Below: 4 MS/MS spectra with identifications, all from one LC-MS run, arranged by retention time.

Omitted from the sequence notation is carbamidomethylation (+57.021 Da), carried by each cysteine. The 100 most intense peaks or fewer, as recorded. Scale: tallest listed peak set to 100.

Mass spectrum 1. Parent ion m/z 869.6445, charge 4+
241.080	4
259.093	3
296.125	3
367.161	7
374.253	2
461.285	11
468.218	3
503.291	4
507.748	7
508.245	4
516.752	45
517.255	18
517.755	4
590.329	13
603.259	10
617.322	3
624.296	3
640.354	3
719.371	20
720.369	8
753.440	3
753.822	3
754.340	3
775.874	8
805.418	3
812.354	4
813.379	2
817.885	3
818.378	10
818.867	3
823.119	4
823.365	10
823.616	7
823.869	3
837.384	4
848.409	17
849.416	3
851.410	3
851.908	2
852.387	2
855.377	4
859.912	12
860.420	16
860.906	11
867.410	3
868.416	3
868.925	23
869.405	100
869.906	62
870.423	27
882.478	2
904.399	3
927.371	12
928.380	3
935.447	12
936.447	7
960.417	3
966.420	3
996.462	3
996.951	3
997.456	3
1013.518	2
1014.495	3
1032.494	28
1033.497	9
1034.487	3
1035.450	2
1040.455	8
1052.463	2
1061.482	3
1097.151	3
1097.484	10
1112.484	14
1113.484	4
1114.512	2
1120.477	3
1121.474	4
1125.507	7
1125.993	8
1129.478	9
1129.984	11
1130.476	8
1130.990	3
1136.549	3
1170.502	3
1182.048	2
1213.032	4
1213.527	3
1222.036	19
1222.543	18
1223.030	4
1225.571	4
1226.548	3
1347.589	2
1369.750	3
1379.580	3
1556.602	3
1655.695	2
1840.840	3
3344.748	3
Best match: GKPGPDTQSEDIEEEEVKEETDPSEEESARK at M+1
Confidence: secure, 99%
PTMs: none | Formula: C141H224N38O64 | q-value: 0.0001
Labelled peaks: {"374.253": "y3", "461.285": "y4", "590.329": "y5", "719.371": "y6", "848.409": "y7", "935.447": "y8", "468.218": "y8²⁺", "1032.494": "y9", "516.752": "y9²⁺", "753.822": "y13²⁺", "817.885": "y14²⁺", "867.410": "y15²⁺", "996.462": "y17²⁺", "1125.507": "y19²⁺", "1182.048": "y20²⁺", "1347.589": "y23²⁺", "1097.151": "y29³⁺", "823.119": "y29⁴⁺", "1112.484": "b11", "1225.571": "b12", "1840.840": "b17", "1222.036": "b22²⁺", "1014.495": "y9-H2O", "507.748": "y9-H2O²⁺", "1052.463": "y18-NH3²⁺", "1040.455": "b19-H2O²⁺", "1213.032": "b22-H2O²⁺", "1655.695": "b30-H2O²⁺", "241.080": "int. EE-H2O", "259.093": "int. EE", "367.161": "int. PGPD", "508.245": "y9-H2O²⁺+i", "517.255": "y9²⁺+i", "517.755": "y9²⁺+2i", "720.369": "y6+i", "823.365": "y29⁴⁺+i", "823.616": "y29⁴⁺+2i", "823.869": "y29⁴⁺+3i", "849.416": "y7+i", "936.447": "y8+i", "1033.497": "y9+i", "1097.484": "y29³⁺+i", "1113.484": "b11+i", "1213.527": "b22-H2O²⁺+i", "1222.543": "b22²⁺+i"}

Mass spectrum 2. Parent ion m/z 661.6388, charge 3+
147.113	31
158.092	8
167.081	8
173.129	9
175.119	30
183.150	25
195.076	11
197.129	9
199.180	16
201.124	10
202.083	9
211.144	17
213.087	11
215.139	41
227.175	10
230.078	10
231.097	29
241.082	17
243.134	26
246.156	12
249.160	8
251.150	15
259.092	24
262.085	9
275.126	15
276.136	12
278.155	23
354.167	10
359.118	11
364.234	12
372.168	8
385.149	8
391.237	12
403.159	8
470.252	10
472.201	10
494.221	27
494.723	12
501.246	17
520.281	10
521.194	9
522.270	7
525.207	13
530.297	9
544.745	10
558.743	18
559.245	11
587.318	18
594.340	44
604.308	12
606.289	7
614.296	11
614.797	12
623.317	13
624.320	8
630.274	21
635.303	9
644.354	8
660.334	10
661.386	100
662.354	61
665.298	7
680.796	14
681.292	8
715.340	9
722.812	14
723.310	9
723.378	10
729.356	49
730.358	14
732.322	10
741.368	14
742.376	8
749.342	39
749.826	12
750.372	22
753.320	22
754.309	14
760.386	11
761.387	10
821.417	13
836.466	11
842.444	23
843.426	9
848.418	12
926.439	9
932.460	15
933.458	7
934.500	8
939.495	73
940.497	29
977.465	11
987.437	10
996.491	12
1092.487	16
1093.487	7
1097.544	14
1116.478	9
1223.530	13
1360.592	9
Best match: EELIHHMDEVNDELMK at M+1
Confidence: secure, 99%
PTMs: none | Formula: C83H132N22O30S2 | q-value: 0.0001
Labelled peaks: {"147.113": "y1", "278.155": "y2", "391.237": "y3", "520.281": "y4", "635.303": "y5", "749.342": "y6", "848.418": "y7", "977.465": "y8", "1092.487": "y9", "1223.530": "y10", "1360.592": "y11", "680.796": "y11²⁺", "259.092": "b2", "732.322": "y6-NH3", "241.082": "b2-H2O", "354.167": "b3-H2O", "604.308": "b5-H2O", "741.368": "b6-H2O", "987.437": "b8-H2O", "494.221": "b8-H2O²⁺", "1116.478": "b9-H2O", "558.743": "b9-H2O²⁺", "665.298": "b11-H2O²⁺", "722.812": "b12-H2O²⁺", "231.097": "a2", "359.118": "int. NDE", "364.234": "int. LIH", "472.201": "int. NDEL", "521.194": "int. HHMD", "494.723": "b8-H2O²⁺+i", "559.245": "b9-H2O²⁺+i", "681.292": "y11²⁺+i", "723.310": "b12-H2O²⁺+i", "742.376": "b6-H2O+i", "1093.487": "y9+i"}

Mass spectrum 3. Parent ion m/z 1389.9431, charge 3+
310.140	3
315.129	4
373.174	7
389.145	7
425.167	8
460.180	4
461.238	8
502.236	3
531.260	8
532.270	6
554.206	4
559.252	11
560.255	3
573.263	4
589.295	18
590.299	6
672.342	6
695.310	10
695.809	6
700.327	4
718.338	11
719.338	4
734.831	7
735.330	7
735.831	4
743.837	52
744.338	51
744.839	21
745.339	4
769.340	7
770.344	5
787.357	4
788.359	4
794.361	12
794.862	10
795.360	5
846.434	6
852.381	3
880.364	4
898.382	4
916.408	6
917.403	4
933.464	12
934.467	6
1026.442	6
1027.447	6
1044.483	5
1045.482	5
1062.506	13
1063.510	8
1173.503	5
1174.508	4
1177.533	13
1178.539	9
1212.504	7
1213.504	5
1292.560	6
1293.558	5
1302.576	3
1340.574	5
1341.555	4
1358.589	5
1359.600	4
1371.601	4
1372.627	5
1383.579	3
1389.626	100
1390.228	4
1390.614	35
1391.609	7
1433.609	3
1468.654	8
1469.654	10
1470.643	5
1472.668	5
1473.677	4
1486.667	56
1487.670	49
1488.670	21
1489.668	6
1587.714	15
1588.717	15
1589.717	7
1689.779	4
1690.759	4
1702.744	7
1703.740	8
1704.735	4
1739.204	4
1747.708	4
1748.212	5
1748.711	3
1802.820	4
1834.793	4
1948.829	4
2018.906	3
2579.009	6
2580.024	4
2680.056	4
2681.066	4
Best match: AVSDWIDEQEKGNSELSEAENMDTPPDDESKEGAGEQK at M+3
Confidence: probable, 95%
PTMs: none | Formula: C170H262N46O74S | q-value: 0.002
Labelled peaks: {"461.238": "y4", "532.270": "y5", "589.295": "y6", "718.338": "y7", "846.434": "y8", "933.464": "y9", "1062.506": "y10", "1177.533": "y11", "1292.560": "y12", "695.310": "y13²⁺", "1486.667": "y14", "743.837": "y14²⁺", "1587.714": "y15", "794.361": "y15²⁺", "1702.744": "y16", "373.174": "b4", "559.252": "b5", "672.342": "b6", "787.357": "b7", "916.408": "b8", "1173.503": "b10", "1472.668": "b13", "700.327": "y7-H2O", "1045.482": "y10-NH3", "1371.601": "y13-H2O", "1468.654": "y14-H2O", "734.831": "y14-H2O²⁺", "735.330": "y14-NH3²⁺", "531.260": "a5", "310.140": "int. PPD", "315.129": "int. AEN", "389.145": "int. SDW", "425.167": "int. PPDD", "554.206": "int. PPDDE", "560.255": "b5+i", "590.299": "y6+i", "695.809": "y13²⁺+i", "719.338": "y7+i", "735.831": "y14-NH3²⁺+i", "744.338": "y14²⁺+i", "744.839": "y14²⁺+2i", "745.339": "y14²⁺+3i", "788.359": "b7+i", "794.862": "y15²⁺+i", "795.360": "y15²⁺+2i", "917.403": "b8+i", "934.467": "y9+i", "1063.510": "y10+i", "1174.508": "b10+i", "1178.539": "y11+i", "1293.558": "y12+i", "1469.654": "y14-H2O+i", "1473.677": "b13+i", "1487.670": "y14+i", "1488.670": "y14+2i", "1489.668": "y14+3i", "1588.717": "y15+i", "1589.717": "y15+2i", "1703.740": "y16+i", "1704.735": "y16+2i"}

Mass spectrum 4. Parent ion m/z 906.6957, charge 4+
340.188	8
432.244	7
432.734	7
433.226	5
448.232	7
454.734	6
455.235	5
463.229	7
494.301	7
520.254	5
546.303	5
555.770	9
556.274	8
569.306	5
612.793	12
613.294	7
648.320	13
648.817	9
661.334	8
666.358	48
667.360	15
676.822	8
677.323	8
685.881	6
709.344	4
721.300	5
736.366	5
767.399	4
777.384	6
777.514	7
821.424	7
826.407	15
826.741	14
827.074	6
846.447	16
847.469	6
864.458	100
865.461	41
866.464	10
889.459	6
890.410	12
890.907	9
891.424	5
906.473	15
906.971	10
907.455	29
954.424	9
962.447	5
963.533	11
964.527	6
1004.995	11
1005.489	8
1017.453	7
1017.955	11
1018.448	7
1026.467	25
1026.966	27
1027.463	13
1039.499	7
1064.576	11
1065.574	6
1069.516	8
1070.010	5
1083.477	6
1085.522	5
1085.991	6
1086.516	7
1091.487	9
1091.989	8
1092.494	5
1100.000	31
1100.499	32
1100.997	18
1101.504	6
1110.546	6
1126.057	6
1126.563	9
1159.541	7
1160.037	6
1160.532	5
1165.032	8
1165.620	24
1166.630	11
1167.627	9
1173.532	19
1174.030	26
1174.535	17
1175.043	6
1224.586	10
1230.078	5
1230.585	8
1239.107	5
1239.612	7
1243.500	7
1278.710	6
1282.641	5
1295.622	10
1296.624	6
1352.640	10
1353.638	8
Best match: HDREGLLSMANAGPNTN[Deamidated]GSQFFITTVPTPHLDGK
Confidence: secure, 98%
PTMs: deamidation on N17 | Formula: C157H243N45O52S | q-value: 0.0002
Labelled peaks: {"432.244": "y4", "569.306": "y5", "666.358": "y6", "767.399": "y7", "864.458": "y8", "432.734": "y8²⁺", "963.533": "y9", "1064.576": "y10", "1165.620": "y11", "1278.710": "y12", "821.424": "b7", "454.734": "b8²⁺", "1039.499": "b9", "520.254": "b9²⁺", "1110.546": "b10", "555.770": "b10²⁺", "1224.586": "b11", "612.793": "b11²⁺", "1295.622": "b12", "648.320": "b12²⁺", "1352.640": "b13", "676.822": "b13²⁺", "890.410": "b17²⁺", "962.447": "b19²⁺", "1026.467": "b20²⁺", "1100.000": "b21²⁺", "1173.532": "b22²⁺", "1230.078": "b23²⁺", "846.447": "y8-H2O", "891.424": "b8-NH3", "1017.453": "b20-H2O²⁺", "1017.955": "b20-NH3²⁺", "1091.487": "b21-NH3²⁺", "1165.032": "b22-NH3²⁺", "463.229": "int. PHLD", "546.303": "int. PTPHL", "661.334": "int. PTPHLD", "455.235": "b8²⁺+i", "556.274": "b10²⁺+i", "613.294": "b11²⁺+i", "648.817": "b12²⁺+i", "667.360": "y6+i", "677.323": "b13²⁺+i", "865.461": "y8+i", "866.464": "y8+2i", "890.907": "b17²⁺+i", "1018.448": "b20-NH3²⁺+i", "1026.966": "b20²⁺+i", "1027.463": "b20²⁺+2i", "1065.574": "y10+i", "1091.989": "b21-NH3²⁺+i", "1092.494": "b21-NH3²⁺+2i", "1100.499": "b21²⁺+i", "1100.997": "b21²⁺+2i", "1101.504": "b21²⁺+3i", "1166.630": "y11+i", "1167.627": "y11+2i", "1174.030": "b22²⁺+i", "1174.535": "b22²⁺+2i", "1175.043": "b22²⁺+3i", "1230.585": "b23²⁺+i", "1296.624": "b12+i", "1353.638": "b13+i"}

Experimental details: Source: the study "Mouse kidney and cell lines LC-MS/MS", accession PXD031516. The biological source of the sample is Mus musculus. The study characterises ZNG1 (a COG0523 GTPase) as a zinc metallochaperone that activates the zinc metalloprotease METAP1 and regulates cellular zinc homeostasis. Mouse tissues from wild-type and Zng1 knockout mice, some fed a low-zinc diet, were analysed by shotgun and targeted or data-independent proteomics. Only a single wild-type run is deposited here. Tissue lysed, protein reduced/alkylated, digested (Trypsin/Lys-C on S-traps or LysN in urea), MCX/C18 cleanup; nanoLC C18 on Q Exactive Plus (top10 DDA) or EvoSep One with Orbitrap Fusion (DIA, 16 m/z windows). Sample conditions: genotype: wild type. Digest: trypsin. Fragmentation used: HCD.